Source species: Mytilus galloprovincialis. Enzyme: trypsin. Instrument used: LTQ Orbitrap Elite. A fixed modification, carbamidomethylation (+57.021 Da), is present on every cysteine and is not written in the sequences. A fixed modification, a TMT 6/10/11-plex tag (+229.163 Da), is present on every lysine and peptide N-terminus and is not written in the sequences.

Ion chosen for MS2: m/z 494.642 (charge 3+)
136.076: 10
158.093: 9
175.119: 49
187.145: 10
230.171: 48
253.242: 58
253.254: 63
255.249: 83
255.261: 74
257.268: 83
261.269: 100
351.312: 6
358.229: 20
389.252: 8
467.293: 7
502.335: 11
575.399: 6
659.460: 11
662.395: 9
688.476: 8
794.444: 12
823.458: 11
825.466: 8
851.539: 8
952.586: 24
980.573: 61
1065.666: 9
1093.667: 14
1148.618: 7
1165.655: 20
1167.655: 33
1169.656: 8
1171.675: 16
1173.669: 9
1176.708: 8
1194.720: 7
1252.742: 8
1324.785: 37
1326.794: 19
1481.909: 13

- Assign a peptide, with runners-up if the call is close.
  TKYEITLR
Certainty: 0.99

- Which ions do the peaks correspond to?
  175.119 [y1 +R], 389.252 [y3 +TL], 502.335 [y4 +I], 794.444 [y6 +YE], 688.476 [b2 +TK], 851.539 [b3 +Y], 980.573 [b4 +E], 1093.667 [b5 +I], 1194.720 [b6 +T], 158.093 [y1-NH3], 1176.708 [b6-H2O], 952.586 [a4], 1065.666 [a5], 1481.909 [parent], 136.076 [immonium Y], 230.171 [cleaved tag]

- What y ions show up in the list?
  y1, y3, y4 and y6.

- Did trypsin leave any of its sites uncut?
  After K2; 1 in total.

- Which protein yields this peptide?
  Mitochondrial nucleoid factor 1 (MGAL_10B006280, A0A8B6CAG9), residues 68 to 75.

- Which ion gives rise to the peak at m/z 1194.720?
  Identity of m/z 1194.720: b6 - the first 6 residues (TKYEIT), charge 1+.